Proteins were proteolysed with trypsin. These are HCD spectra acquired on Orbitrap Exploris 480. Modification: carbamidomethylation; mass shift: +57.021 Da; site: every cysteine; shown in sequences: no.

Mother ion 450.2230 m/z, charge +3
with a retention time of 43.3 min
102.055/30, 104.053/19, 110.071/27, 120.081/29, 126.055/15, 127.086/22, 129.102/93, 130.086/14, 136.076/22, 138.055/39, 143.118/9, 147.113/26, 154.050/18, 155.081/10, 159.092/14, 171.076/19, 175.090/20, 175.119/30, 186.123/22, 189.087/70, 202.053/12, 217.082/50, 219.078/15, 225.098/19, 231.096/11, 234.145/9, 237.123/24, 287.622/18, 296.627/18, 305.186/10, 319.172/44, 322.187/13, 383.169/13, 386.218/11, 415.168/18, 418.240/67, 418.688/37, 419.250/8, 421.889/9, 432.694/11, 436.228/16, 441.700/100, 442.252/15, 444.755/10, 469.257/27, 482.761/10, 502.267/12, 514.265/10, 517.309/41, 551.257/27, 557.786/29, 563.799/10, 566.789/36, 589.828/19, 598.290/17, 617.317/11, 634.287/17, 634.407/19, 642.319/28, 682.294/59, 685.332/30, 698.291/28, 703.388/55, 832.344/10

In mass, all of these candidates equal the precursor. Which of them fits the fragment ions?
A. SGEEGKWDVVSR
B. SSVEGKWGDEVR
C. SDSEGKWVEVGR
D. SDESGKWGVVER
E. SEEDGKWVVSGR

Best fit: E

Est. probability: 99%
Assignments: y_1 +R 175.119; y_3 +SG 319.172; y_4 +V 418.240; y_5 +V 517.309; y_6 +W 703.388; y_8(2+) +GK 444.755; y_9(2+) +D 502.267; y_10(2+) +E 566.789; b_2 +SE 217.082; b_7 832.344; y_10-H2O(2+) 557.786; a_2 189.087; imm(E) 102.055; imm(W) 159.092